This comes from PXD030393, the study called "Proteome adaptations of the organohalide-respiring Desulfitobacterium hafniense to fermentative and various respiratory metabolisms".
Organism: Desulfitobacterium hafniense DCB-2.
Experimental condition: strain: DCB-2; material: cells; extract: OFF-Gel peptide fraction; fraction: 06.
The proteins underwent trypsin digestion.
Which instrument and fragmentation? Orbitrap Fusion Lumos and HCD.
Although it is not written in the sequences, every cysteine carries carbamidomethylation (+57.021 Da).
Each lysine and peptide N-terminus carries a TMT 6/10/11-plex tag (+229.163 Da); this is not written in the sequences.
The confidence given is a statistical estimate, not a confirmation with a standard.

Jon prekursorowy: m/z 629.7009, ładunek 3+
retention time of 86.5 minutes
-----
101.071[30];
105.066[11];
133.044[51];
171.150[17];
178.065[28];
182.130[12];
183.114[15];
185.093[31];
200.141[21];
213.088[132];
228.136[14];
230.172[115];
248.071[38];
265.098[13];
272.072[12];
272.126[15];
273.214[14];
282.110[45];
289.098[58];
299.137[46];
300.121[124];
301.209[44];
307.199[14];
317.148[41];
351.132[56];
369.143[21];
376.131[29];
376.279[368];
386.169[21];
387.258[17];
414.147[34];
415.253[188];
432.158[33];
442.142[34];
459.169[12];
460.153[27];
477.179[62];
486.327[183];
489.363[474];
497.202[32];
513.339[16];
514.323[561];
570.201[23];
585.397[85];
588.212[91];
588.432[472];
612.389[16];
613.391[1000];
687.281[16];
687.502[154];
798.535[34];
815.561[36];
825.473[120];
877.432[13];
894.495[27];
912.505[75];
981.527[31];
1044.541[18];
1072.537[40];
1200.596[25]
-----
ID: ANVVPDSCQVVLK (confidence 99%)
Calculated mass: 1886.0701 Da | Explained intensity: 88% | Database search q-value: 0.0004 | Precursor neutral mass: 1886.081 Da | Order taken from the database: P5-D6
Interpreted peaks:
Imm-Q 101.071
Imm-C(cam) 133.044
int PD-CO 185.093
int QV-CO 200.141
int PD 213.088
int QV 228.136
tag ion 230.172
int SC 248.071
a1 273.214
int PDS-H2O 282.110
int CQ 289.098
int PDS 300.121
b1 301.209
int SCQ 376.131
y1 376.279
a2 387.258
b2 415.253
int PDSC 460.153
a3 486.327
y2 489.363
b3 514.323
a4 585.397
int PDSCQ 588.212
y3 588.432
b4 613.391
int PDSCQV 687.281
y4 687.502
y5-NH3 798.535
y5 815.561
b6 825.473
b7-H2O 894.495
b7 912.505
a8 1044.541
b8 1072.537
b9 1200.596